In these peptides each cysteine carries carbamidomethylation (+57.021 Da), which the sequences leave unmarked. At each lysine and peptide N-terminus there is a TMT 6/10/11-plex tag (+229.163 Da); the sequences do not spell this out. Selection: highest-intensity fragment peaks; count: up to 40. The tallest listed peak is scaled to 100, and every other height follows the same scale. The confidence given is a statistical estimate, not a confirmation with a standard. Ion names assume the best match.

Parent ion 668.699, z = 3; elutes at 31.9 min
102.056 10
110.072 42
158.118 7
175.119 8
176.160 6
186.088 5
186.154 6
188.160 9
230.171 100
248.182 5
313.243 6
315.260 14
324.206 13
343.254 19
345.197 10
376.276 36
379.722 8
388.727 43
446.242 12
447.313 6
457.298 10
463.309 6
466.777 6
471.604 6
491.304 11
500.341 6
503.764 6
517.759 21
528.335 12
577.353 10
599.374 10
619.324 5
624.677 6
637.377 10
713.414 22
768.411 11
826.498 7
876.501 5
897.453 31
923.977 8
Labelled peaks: {"immonium E": 102.06, "cleaved tag": 230.17, "a1": 315.26, "y3++": 324.21, "b1": 343.25, "y1": 376.28, "y4-H2O++": 379.72, "y4++": 388.73, "y5++": 446.24, "b2": 457.30, "y2": 491.30, "a3": 500.34, "b3": 528.34, "b4": 599.37, "b5": 713.41, "b6": 826.50}
Candidate: INAANIATDDERDK
Certainty: secure
Other possibilities: none in contention
Modifications: only the fixed ones; Chemical formula: C78[13C]8H144N22[15N]2O30; Monoisotopic mass: 2003.0689 Da; Bonds covered: 11 of 13; Order taken from the database: A7-D9

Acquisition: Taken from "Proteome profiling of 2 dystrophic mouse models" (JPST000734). The origin of the sample is Mus musculus. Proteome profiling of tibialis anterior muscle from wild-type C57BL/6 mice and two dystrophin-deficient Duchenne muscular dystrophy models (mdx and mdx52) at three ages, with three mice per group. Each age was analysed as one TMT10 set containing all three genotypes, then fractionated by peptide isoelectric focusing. The sample was digested using trypsin. Peptides were fragmented with HCD and the spectra were recorded on Q Exactive.